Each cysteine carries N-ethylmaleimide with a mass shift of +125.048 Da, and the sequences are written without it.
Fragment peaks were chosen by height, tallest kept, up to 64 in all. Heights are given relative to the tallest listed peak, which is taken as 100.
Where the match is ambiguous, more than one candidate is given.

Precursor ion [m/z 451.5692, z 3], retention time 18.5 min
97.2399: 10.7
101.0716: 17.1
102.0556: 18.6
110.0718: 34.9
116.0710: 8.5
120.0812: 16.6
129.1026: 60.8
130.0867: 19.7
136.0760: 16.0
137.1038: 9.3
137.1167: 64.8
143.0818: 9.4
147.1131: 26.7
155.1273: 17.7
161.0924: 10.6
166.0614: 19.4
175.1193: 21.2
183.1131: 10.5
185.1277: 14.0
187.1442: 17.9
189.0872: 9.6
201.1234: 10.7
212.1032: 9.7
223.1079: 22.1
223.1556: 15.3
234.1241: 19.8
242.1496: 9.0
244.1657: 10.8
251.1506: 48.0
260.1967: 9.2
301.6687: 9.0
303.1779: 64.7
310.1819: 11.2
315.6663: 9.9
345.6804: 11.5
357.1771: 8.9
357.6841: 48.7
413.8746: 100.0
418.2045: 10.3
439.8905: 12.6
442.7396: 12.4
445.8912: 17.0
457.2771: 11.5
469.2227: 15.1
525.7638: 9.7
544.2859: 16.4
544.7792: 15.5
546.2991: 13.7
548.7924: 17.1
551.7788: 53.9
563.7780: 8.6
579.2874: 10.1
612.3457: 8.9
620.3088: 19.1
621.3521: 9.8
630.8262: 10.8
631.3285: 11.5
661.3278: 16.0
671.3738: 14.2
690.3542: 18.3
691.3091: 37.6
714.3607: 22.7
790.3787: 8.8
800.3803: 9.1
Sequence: LHAEQLDKN(deam)QR 0.98
Mods: deamidation on N9
Molecular formula: C56H93N19O20
Monoisotopic mass: 1351.6844 Da
Backbone bonds with an ion: 8 of 10
Protein's organism: Drosophila melanogaster
Residues the ladder does not order: A3-Q5
Peak labels: 101.0716 immonium Q, 102.0556 immonium E, 110.0718 immonium H, 175.1193 y1+, 223.1556 a2+, 251.1506 b2+, 303.1779 y2+, 357.1771 internal QLD, 413.8746 y10+++, 418.2045 y3+, 445.8912 p-NH3+++, 525.7638 b9++, 546.2991 y4+, 551.7788 y9++, 579.2874 b5+, 620.3088 y10++, 661.3278 y5+, 790.3787 b7-NH3+

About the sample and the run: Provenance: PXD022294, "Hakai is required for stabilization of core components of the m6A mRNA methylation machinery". The specimen is from Drosophila melanogaster. Sample conditions: strain: S2R+; material: cells; silac mix: Hakai knockdown (heavy) vs lacZ control knockdown (light), forward. Enzyme used for proteolysis: trypsin. MS/MS on Q Exactive Plus, fragmentation by HCD.